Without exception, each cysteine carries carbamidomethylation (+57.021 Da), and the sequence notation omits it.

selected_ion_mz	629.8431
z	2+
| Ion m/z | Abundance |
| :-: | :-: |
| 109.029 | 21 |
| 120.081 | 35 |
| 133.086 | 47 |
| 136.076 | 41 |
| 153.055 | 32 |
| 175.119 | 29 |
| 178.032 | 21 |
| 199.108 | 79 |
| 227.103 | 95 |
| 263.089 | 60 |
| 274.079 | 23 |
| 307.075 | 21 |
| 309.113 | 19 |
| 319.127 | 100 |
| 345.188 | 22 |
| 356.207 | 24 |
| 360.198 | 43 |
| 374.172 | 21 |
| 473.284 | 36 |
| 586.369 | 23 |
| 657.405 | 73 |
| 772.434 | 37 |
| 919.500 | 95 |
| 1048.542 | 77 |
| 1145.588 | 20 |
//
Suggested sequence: IPEFN(deam)AIIGQR [near certain, 99%]
Formula: C57H91N15O17
Error: -0.1 ppm
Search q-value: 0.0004
Protein match: Meprin A subunit alpha (Mep1a, Q64230)
Precursor neutral mass: 1257.672 Da
Order not shown by the fragments: G9-Q10
Fragment ions:
120.08: immonium F
175.12: y1
199.11: int. PE-CO
227.10: int. PE
360.20: y3
374.17: int. PEF
473.28: y4
586.37: y5
657.41: y6
772.43: y7
919.50: y8
1048.54: y9
1145.59: y10

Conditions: Species: Rattus norvegicus. Scent marks, urine or clitoral gland extracts diluted in 25 mM ammonium bicarbonate, in-solution trypsin digestion; nanoLC C18 (50 cm) 3-40% acetonitrile gradient, Q Exactive or Q Exactive HF, DDA top-10 HCD, label-free quantification. Sample conditions: method: nanoLC-MS/MS, data-dependent acquisition, label-free. Protein cleavage by trypsin.